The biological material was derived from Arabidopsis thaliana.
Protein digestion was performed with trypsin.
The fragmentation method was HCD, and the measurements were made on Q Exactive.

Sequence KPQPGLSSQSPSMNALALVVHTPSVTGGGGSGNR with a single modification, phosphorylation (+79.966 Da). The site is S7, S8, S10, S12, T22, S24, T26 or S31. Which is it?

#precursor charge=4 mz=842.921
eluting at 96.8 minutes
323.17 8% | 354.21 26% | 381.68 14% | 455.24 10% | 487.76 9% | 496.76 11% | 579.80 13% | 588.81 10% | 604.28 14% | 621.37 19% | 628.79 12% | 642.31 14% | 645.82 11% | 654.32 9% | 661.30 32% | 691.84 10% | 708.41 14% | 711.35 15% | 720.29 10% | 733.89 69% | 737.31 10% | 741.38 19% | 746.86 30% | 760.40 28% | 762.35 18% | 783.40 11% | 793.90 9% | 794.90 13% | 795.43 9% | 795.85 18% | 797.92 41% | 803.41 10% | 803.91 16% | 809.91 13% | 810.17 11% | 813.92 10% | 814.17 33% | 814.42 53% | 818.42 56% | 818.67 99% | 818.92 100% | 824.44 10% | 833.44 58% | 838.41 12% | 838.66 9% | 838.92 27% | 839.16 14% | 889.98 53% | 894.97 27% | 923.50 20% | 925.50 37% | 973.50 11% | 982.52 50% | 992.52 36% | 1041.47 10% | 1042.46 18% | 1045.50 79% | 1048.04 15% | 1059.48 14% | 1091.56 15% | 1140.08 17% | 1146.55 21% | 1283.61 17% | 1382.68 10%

The assignment to S10 agrees with b(8) at 795.43 and b(9) at 923.50, while the assignment to S8 does not. Placement on S10 fits y(23) 2+ at 1091.56 and y(24) 2+ at 1140.08; placement on S12 does not. A fit to b(7) at 708.41, b(8) at 795.43 and b(9) at 923.50 is obtained with S10 and not with S7. It is on S10, making the peptide KPQPGLSSQS[Phospho]PSMNALALVVHTPSVTGGGGSGNR.

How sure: fairly confident, 95%
Annotation: 323.17 is int PQP, 354.21 is b(3), 381.68 is y(9) 2+, 496.76 is b(10)-H3PO4 2+, 588.81 is b(12)-H3PO4 2+, 604.28 is y(7), 621.37 is b(6), 628.79 is b(12)-H2O 2+, 642.31 is y(14) 2+, 654.32 is b(13)-H3PO4 2+, 661.30 is y(8), 691.84 is y(15) 2+, 708.41 is b(7), 711.35 is b(14)-H3PO4 2+, 741.38 is y(16) 2+, 746.86 is b(15)-H3PO4 2+, 762.35 is y(9), 795.43 is b(8), 795.85 is b(15) 2+, 797.92 is y(17) 2+, 803.41 is b(16)-H3PO4 2+, 803.91 is b(16)-H3PO4 2+ isotope, 818.42 is p-H3PO4 4+, 818.67 is p-H3PO4 4+ isotope, 818.92 is p-H3PO4 4+ 2nd isotope, 824.44 is y(18)-H2O 2+, 833.44 is y(18) 2+, 838.41 is p-H2O 4+, 838.66 is p-NH3 4+, 838.92 is b(17)-H3PO4 2+, 889.98 is y(19) 2+, 923.50 is b(9), 925.50 is y(20) 2+, 982.52 is y(21) 2+, 992.52 is b(10)-H3PO4, 1045.50 is y(12), 1048.04 is y(22) 2+, 1091.56 is y(23) 2+, 1140.08 is y(24) 2+, 1146.55 is y(13), 1283.61 is y(14), 1382.68 is y(15)